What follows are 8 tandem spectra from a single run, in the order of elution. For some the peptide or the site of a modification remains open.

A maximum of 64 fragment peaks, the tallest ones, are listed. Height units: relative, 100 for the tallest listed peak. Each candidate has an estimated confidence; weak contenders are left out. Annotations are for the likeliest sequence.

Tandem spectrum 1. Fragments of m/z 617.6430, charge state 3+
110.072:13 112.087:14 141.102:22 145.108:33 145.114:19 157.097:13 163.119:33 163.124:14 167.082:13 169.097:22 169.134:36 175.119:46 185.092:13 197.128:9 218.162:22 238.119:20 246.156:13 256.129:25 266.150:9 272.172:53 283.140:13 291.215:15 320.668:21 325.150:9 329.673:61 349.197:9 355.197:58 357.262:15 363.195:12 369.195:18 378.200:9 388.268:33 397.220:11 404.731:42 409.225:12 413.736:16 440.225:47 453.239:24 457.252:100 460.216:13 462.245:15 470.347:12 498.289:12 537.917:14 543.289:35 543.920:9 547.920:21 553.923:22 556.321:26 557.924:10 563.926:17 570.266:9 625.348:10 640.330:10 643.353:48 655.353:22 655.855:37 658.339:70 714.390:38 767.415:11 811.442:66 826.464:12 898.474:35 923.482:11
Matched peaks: [(112.087, "Imm-R-NH3"), (145.108, "cleaved tag"), (175.119, "y1"), (238.119, "internal SPA-H2O"), (256.129, "internal SPA"), (283.140, "internal PGQ"), (329.673, "b5-H3PO4²⁺"), (355.197, "internal VSPA"), (378.200, "b6-H3PO4²⁺"), (397.220, "y8-H2O²⁺"), (440.225, "y4-NH3"), (457.252, "y4"), (556.321, "y5"), (625.348, "y6-H2O"), (643.353, "y6"), (658.339, "b5-H3PO4"), (714.390, "y7"), (811.442, "y8"), (898.474, "y9")]
Assignment: (itraq4)-RNSSS(ph)PVSPASVPGQR isolated at M+1
Confidence: 0.70
Next best: (itraq4)-RNSS(ph)SPVSPASVPGQR isolated at M+1 - 0.20; (itraq4)-RNS(ph)SSPVSPASVPGQR isolated at M+1 - 0.05

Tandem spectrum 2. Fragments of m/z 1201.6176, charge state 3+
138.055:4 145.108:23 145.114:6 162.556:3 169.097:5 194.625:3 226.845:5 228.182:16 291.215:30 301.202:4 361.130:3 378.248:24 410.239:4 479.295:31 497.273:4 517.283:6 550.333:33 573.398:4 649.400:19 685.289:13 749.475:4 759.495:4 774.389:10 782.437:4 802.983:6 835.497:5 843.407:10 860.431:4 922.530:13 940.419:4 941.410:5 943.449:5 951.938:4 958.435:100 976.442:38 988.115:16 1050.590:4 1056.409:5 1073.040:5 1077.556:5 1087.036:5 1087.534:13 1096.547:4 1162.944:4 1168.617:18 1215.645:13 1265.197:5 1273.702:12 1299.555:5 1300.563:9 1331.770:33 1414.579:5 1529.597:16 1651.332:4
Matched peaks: [(145.108, "cleaved tag"), (169.097, "internal PA"), (291.215, "y1"), (378.248, "y2"), (410.239, "internal PALQ"), (479.295, "y3"), (497.273, "internal PALQS"), (517.283, "b3"), (550.333, "y4"), (649.400, "y5"), (759.495, "internal DVK(itraq4)K(itraq4)"), (774.389, "b5"), (835.497, "y7"), (843.407, "b6-H3PO4"), (922.530, "y8"), (958.435, "b7-H3PO4"), (988.115, "y15²⁺"), (1050.590, "y9"), (1056.409, "b7"), (1087.036, "b15-H3PO4²⁺"), (1087.534, "b15-H3PO4²⁺ iso1"), (1168.617, "precursor-H3PO4³⁺"), (1265.197, "y20-NH3²⁺"), (1273.702, "y20²⁺"), (1299.555, "b10-H3PO4"), (1300.563, "b10-H3PO4 iso1"), (1331.770, "y12"), (1414.579, "b11-H3PO4"), (1529.597, "b12-H3PO4")]
Assignment: (itraq4)-ESRQES(ph)DPEDDDVK(itraq4)K(itraq4)PALQSSVVATSK(itraq4) isolated at M+1
Confidence: 0.98
Next best: none found
Share of listed intensity explained: 74%
Bonds covered: 13 of 26

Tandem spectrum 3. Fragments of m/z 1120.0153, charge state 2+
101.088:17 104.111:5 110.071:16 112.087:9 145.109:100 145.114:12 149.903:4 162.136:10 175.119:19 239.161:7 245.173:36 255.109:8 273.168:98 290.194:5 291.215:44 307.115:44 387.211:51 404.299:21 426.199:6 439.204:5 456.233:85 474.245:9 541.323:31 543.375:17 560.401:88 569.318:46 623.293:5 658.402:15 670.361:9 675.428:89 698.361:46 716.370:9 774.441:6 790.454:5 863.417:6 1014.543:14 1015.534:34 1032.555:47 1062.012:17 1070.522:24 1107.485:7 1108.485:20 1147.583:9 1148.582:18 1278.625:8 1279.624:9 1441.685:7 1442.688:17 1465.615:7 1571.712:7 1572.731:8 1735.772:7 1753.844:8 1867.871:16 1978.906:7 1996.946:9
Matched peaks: [(112.087, "Imm-R-NH3"), (145.109, "cleaved tag"), (245.173, "a1"), (273.168, "b1"), (291.215, "y1"), (387.211, "b2"), (404.299, "y2"), (456.233, "b3-H3PO4"), (543.375, "y3-NH3"), (560.401, "y3"), (569.318, "b4-H3PO4"), (658.402, "y4-NH3"), (675.428, "y4"), (698.361, "b5-H3PO4"), (790.454, "y5"), (1014.543, "y7-H2O"), (1015.534, "y7-NH3"), (1032.555, "y7"), (1107.485, "b8-H3PO4"), (1108.485, "b8-H3PO4 iso1"), (1147.583, "y8"), (1148.582, "y8 iso1"), (1278.625, "y9"), (1279.624, "y9 iso1"), (1441.685, "y10"), (1442.688, "y10 iso1")]
Assignment: (itraq4)-QNS(ph)LEYMDQNDDRLK(itraq4) isolated at M+2
Confidence: 0.99
Next best: none found
Share of listed intensity explained: 73%
Bonds covered: 11 of 14

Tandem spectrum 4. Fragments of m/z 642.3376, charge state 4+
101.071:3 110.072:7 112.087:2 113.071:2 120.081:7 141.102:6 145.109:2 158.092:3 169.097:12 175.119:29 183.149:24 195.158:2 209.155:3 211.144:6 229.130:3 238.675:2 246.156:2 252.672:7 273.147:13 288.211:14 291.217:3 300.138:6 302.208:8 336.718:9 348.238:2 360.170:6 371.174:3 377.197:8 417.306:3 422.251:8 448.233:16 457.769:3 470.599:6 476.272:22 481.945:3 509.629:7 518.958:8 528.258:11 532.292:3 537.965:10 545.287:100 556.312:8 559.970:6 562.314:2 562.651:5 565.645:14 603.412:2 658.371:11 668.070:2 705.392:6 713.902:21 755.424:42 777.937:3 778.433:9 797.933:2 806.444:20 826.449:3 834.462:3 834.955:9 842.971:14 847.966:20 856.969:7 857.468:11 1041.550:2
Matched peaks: [(101.071, "Imm-Q"), (112.087, "Imm-R-NH3"), (141.102, "internal PA-CO"), (145.109, "cleaved tag"), (158.092, "y1-NH3"), (169.097, "internal PA"), (175.119, "y1"), (183.149, "internal PL-CO"), (209.155, "b1²⁺"), (211.144, "internal PL"), (229.130, "y2-NH3"), (246.156, "y2"), (252.672, "b2²⁺"), (273.147, "y5²⁺"), (300.138, "internal PAM"), (302.208, "b3²⁺"), (336.718, "b4-H3PO4²⁺"), (360.170, "y3-NH3"), (371.174, "internal PAMA"), (377.197, "y3"), (417.306, "b1"), (422.251, "b6-H3PO4²⁺"), (448.233, "y4"), (457.769, "b7-H3PO4²⁺"), (528.258, "y5-NH3"), (545.287, "y5"), (603.412, "b3"), (658.371, "y6"), (713.902, "b11-H3PO4²⁺"), (755.424, "y7"), (777.937, "b12-H3PO4²⁺"), (778.433, "b12-H3PO4²⁺ iso1"), (806.444, "b13-H3PO4²⁺"), (856.969, "b14-H3PO4²⁺"), (857.468, "b14-H3PO4²⁺ iso1"), (1041.550, "y10")]
Assignment: (itraq4)-K(itraq4)SVS(ph)NGALRQDQGTPLPAMAR isolated at M+1
Confidence: 0.98
Next best: none found
Share of listed intensity explained: 69%
Bonds covered: 11 of 20

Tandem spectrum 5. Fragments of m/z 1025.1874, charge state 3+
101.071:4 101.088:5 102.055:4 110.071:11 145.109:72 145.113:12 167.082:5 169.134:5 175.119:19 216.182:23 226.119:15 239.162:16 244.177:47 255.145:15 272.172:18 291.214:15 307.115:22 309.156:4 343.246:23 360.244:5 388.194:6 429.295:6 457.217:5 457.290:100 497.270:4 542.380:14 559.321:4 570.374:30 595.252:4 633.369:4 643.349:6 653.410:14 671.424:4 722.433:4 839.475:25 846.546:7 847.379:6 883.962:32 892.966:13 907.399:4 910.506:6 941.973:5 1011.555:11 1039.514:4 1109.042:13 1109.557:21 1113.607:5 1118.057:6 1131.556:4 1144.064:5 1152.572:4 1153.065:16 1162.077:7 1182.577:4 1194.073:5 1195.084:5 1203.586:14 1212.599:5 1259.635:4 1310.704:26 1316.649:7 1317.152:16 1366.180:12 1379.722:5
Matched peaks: [(110.071, "Imm-H"), (145.109, "cleaved tag"), (175.119, "y1"), (216.182, "a1"), (244.177, "b1"), (255.145, "y2-NH3"), (272.172, "y2"), (343.246, "b2"), (388.194, "internal GSSR"), (429.295, "a3"), (457.290, "b3"), (497.270, "internal PVSAAA"), (542.380, "a4"), (570.374, "b4"), (643.349, "y7"), (653.410, "b5-H2O"), (671.424, "b5"), (839.475, "y9"), (883.962, "y19-H2O²⁺"), (892.966, "y19²⁺"), (910.506, "y10"), (941.973, "y20-NH3²⁺"), (1011.555, "y11"), (1109.042, "y23-H2O²⁺"), (1109.557, "y23-NH3²⁺"), (1118.057, "y23²⁺"), (1152.572, "y24-H3PO4²⁺"), (1153.065, "y24-H3PO4²⁺ iso1"), (1259.635, "y26-H3PO4²⁺"), (1310.704, "y14"), (1316.649, "y27-H3PO4²⁺"), (1317.152, "y27-H3PO4²⁺ iso1"), (1366.180, "y28-H3PO4²⁺"), (1379.722, "y15-H2O")]
Assignment: (itraq4)-VVNITS(ph)PTHDGSSRSPTTTAPVSAAAAPR isolated at M+1
Confidence: 0.90
Next best: (itraq4)-VVNITSPTHDGSSRS(ph)PTTTAPVSAAAAPR isolated at M+1 - 0.05
Share of listed intensity explained: 75%
Bonds covered: 14 of 28

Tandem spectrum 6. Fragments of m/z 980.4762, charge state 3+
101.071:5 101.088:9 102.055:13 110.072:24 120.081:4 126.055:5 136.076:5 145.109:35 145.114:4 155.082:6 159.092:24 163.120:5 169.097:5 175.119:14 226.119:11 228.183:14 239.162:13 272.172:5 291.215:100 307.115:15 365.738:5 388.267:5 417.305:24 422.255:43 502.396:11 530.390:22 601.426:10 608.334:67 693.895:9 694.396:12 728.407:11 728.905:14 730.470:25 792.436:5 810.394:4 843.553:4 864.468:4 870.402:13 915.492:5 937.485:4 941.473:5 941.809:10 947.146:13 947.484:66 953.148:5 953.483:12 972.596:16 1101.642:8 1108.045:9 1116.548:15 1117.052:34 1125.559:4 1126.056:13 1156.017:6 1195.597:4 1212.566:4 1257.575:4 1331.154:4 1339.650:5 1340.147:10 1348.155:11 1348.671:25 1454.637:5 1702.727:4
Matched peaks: [(101.071, "Imm-Q"), (102.055, "Imm-E"), (145.109, "cleaved tag"), (159.092, "Imm-W"), (291.215, "y1"), (365.738, "b4²⁺"), (417.305, "b1"), (422.255, "y2"), (502.396, "a2"), (530.390, "b2"), (601.426, "b3"), (608.334, "y3"), (693.895, "b9²⁺"), (694.396, "b9²⁺ iso1"), (728.407, "b10-H3PO4²⁺"), (728.905, "b10-H3PO4²⁺ iso1"), (730.470, "b4"), (792.436, "b11-H3PO4²⁺"), (810.394, "y5"), (843.553, "b5"), (864.468, "b13-H3PO4²⁺"), (947.146, "precursor-H3PO4³⁺"), (947.484, "precursor-H3PO4³⁺ iso1"), (972.596, "b6"), (1101.642, "b7"), (1116.548, "b18-H3PO4²⁺"), (1117.052, "b18-H3PO4²⁺ iso1")]
Assignment: (itraq4)-K(itraq4)IAELEEERS(ph)QGSTSNSDWMK(itraq4) isolated at M+2
Confidence: 0.85
Next best: (itraq4)-K(itraq4)IAELEEERS(ph)QGSTSN(deam)SDWMK(itraq4) isolated at M+1 - 0.10
Share of listed intensity explained: 66%
Bonds covered: 12 of 20

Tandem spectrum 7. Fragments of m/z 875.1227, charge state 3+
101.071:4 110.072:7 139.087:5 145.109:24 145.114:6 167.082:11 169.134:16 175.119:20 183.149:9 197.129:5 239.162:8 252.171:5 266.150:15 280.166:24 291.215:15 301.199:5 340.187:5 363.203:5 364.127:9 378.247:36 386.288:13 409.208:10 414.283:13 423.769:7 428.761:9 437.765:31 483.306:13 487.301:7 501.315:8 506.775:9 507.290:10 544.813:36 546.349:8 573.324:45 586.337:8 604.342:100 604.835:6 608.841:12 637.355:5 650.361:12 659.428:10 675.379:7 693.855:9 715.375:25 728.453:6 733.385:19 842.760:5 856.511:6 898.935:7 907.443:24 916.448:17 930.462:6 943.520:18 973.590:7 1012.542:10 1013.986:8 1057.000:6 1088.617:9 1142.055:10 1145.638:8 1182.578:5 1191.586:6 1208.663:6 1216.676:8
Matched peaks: [(101.071, "Imm-Q"), (145.109, "cleaved tag"), (169.134, "internal PV-CO"), (197.129, "internal PV"), (291.215, "y1"), (340.187, "internal PIE"), (378.247, "y2"), (386.288, "internal K(itraq4)L"), (428.761, "b5-H2O²⁺"), (437.765, "b5²⁺"), (487.301, "b6²⁺"), (506.775, "y8-H2O²⁺"), (507.290, "y3"), (544.813, "b7²⁺"), (546.349, "b2"), (573.324, "b8²⁺"), (586.337, "y4-H2O"), (604.342, "y4"), (604.835, "y10-H2O²⁺"), (608.841, "b9²⁺"), (650.361, "b10-H3PO4²⁺"), (659.428, "b3"), (715.375, "y5-H2O"), (728.453, "b4-H2O"), (733.385, "y5"), (856.511, "b5-H2O"), (943.520, "y7"), (973.590, "b6"), (1012.542, "y8-H2O"), (1088.617, "b7"), (1145.638, "b8"), (1208.663, "y10-H2O"), (1216.676, "b9")]
Assignment: (itraq4)-EK(itraq4)LSQVN(deam)GAT(ph)PVSPIEPESK(itraq4)
Confidence: 0.90
Next best: none found
Share of listed intensity explained: 65%
Bonds covered: 13 of 19

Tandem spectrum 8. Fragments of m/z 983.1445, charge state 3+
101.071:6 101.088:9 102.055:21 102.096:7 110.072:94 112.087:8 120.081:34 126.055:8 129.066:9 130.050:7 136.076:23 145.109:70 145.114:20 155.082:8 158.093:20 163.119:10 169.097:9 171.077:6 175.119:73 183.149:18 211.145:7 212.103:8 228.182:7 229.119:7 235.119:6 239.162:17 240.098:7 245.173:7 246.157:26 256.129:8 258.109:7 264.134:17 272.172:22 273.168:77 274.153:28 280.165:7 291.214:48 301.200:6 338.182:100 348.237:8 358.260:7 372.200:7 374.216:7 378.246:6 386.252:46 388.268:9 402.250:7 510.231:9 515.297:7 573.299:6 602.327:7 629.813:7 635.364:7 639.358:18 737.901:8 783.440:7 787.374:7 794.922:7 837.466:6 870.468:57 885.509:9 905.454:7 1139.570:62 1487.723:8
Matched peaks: [(101.071, "Imm-Q"), (102.055, "Imm-E"), (110.072, "Imm-H"), (112.087, "Imm-R-NH3"), (145.109, "cleaved tag"), (155.082, "internal PG"), (158.093, "y1-NH3"), (169.097, "internal PA"), (175.119, "y1"), (183.149, "internal IP-CO"), (211.145, "internal IP"), (212.103, "internal PN"), (235.119, "internal HP"), (245.173, "a1"), (246.157, "y2"), (256.129, "internal PAS"), (273.168, "b1"), (358.260, "a2"), (386.252, "b2"), (573.299, "y5"), (629.813, "y12-H2O²⁺"), (639.358, "b5-H3PO4"), (783.440, "y7"), (870.468, "y8"), (1139.570, "y11"), (1487.723, "y14")]
Assignment: (itraq4)-QIPSS(ph)PLQQPASPNHPGDSPLPTEAR isolated at M+2
Confidence: 0.65
Next best: (itraq4)-QIPS(ph)SPLQQPASPNHPGDSPLPTEAR isolated at M+2 - 0.10; (itraq4)-QIPS(ph)SPLQ(deam)QPASPNHPGDSPLPTEAR isolated at M+1 - 0.05; something else - 0.20

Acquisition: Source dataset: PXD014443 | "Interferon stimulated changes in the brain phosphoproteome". The sample derives from Mus musculus. The protease here was trypsin. The spectra were recorded on Q Exactive.